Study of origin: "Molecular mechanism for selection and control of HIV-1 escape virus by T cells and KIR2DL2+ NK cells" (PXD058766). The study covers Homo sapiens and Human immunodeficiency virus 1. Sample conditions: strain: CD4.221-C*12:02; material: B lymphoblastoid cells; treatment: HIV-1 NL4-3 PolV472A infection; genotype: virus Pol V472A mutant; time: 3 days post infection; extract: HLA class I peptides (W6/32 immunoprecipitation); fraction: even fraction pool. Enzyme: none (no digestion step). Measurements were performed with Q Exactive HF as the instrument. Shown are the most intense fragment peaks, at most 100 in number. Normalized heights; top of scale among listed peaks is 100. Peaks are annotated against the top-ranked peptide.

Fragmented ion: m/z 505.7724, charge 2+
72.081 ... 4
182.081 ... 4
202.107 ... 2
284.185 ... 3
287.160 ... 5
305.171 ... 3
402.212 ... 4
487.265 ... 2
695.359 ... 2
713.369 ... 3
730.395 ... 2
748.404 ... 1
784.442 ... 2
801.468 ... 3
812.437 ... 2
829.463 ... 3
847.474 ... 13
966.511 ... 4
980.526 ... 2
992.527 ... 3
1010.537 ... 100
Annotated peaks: {"immonium V": 72.081, "y1+": 182.081, "b7-NH3+": 713.369, "b7+": 730.395, "a8+": 801.468, "b8-NH3+": 812.437, "b8+": 829.463, "parent+": 1010.537}
Top hit: SARRGTTVY
P(correct): 90%
Modified residues: none | Elemental formula: C42H71N15O14 | Calculated monoisotopic mass: 1009.5305 Da | Cleavages seen: 2 of 8 | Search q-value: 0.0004 | Organism: Homo sapiens | Stretches of unproven order: S1-T7